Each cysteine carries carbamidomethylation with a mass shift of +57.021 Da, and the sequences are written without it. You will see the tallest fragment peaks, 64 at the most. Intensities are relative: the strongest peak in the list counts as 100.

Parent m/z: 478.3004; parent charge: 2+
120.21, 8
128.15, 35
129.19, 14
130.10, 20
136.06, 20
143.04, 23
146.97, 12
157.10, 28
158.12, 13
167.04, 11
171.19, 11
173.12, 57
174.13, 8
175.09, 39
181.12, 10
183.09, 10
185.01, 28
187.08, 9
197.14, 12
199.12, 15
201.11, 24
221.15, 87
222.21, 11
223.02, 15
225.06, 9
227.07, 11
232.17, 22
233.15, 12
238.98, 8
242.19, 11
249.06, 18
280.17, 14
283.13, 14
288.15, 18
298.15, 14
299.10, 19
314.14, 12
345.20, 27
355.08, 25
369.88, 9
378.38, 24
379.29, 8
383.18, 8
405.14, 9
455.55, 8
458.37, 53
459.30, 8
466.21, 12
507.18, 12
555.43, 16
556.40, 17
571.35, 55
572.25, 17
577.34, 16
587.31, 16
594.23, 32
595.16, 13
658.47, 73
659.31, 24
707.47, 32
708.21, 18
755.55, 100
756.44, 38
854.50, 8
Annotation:
y1 +R: 175.09
y2 +G: 232.17
y3 +L: 345.20
y4 +L: 458.37
y5 +I: 571.35
y6 +S: 658.47
y7 +P: 755.55
y7^2: 378.38
b2 +VT: 201.11
b3 +P: 298.15
y1-18: 157.10
b2-18: 183.09
b3-18: 280.17
a2: 173.12
y4+i: 459.30
y5+i: 572.25
y6+i: 659.31
y7+i: 756.44
Peptide candidates:
1) VTPSILLGR	secure
Mods: none
Share of listed intensity explained: 46%
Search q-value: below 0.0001
Protein match: Carbonic anhydrase (cynT, A0R566)
Location: 134-142
Species: Mycolicibacterium smegmatis
Residues the ladder does not order: V1-T2

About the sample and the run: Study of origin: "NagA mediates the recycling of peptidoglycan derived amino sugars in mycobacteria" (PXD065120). Sample origin: Mycolicibacterium smegmatis. The sample: material: whole cells; medium: Middlebrook 7H9; time: mid-exponential phase (OD600 0.8); genotype: nagA deletion mutant. The enzyme used for digestion was trypsin. The data come from Orbitrap Fusion. Fragment tolerance: 0.5 m/z.